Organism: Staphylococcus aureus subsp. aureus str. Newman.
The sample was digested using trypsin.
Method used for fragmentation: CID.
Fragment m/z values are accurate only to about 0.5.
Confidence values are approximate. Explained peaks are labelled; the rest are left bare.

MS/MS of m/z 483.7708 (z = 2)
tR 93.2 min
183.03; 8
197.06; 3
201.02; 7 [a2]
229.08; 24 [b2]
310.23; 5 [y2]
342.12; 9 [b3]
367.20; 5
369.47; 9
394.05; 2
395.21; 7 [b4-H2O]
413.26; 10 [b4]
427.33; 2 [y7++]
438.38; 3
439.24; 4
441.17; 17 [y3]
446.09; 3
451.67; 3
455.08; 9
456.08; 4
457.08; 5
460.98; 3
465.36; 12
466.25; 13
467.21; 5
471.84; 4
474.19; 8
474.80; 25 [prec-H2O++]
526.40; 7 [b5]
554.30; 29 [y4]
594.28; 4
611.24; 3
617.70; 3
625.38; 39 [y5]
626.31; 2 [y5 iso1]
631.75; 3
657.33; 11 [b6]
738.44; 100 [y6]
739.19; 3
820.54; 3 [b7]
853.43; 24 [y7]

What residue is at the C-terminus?
The residue is lysine (K).

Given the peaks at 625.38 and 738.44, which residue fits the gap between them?
It works out to 113.06, which fits leucine or isoleucine (L/I) (residue mass 113.08).

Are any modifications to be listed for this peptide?
Modifications to report: none.

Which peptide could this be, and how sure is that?
1. LDLALMYK (almost certain)

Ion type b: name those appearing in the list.
b2, b3, b4, b5, b6 and b7.

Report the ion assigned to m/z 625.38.
m/z 625.38 is identified as y5, representing the last 5 residues (ALMYK), charge 1+.

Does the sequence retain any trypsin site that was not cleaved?
No, none.

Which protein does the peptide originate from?
Acetyltransferase, GNAT family protein (NWMN_0574, A0A0H3KES2), residues 149 to 156.